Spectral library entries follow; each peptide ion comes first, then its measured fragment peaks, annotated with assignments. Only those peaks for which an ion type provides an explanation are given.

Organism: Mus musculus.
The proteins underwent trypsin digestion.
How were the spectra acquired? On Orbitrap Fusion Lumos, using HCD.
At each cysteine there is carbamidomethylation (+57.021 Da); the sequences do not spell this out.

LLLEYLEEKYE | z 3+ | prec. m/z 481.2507
130.049 10 y1-H2O
136.075 78 imm. Y
148.060 11 y1
199.180 81 a2
215.138 34 LE-CO internal
227.174 100 b2
240.133 67 EK-H2O internal
243.133 83 LE internal
249.159 20 YL-CO internal
258.144 15 EK internal
259.091 7 EE internal
277.153 23 YL internal
292.164 7 KY internal
293.112 26 y2-H2O
311.122 33 y2
340.258 39 b3
356.216 37 LLE internal
369.175 22 EEK-H2O internal
387.186 13 EEK internal
388.186 22 LEY-H2O internal
406.195 89 LEY internal
421.206 29 y3-H2O
439.217 56 y3
441.305 15 a4
469.300 40 b4
519.279 43 LLEY internal
550.249 61 y4-H2O
568.259 46 y4
604.368 20 a5
632.363 15 b5
679.290 55 y5-H2O
697.300 53 y5
810.384 8 y6
Probability correct: 0.99

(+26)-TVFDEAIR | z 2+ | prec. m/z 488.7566
120.080 3 imm. F
175.118 7 y1
199.143 61 a2
219.148 4 VF-CO internal
227.138 12 b2
247.143 1 VF internal
263.101 2 FD internal
271.175 3 y2-NH3
288.202 1 y2
316.113 2 DEA internal
342.212 1 y3-NH3
359.239 8 y3
392.144 2 FDE internal
463.180 4 FDEA internal
470.270 2 y4-H2O
586.281 1 y5-NH3
603.307 25 y5
732.364 1 y6-H2O
733.350 2 y6-NH3
750.373 100 y6
849.441 5 y7
Probability correct: 0.85

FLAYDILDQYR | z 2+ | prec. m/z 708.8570
136.075 9 imm. Y
175.118 7 y1
207.111 5 AY-CO internal
233.163 76 a2
235.106 3 AY internal
261.158 53 b2
279.096 3 YD internal
332.195 18 b3
338.180 4 y2
350.132 10 AYD internal
449.211 3 y3-NH3
463.216 5 LAYD internal
466.238 30 y3
581.264 20 y4
610.283 3 b5
694.348 39 y5
790.401 4 y6-NH3
807.431 40 y6
905.429 3 y7-NH3
922.457 57 y7
1085.519 57 y8
1156.555 100 y9
1269.639 7 y10
Probability correct: 0.99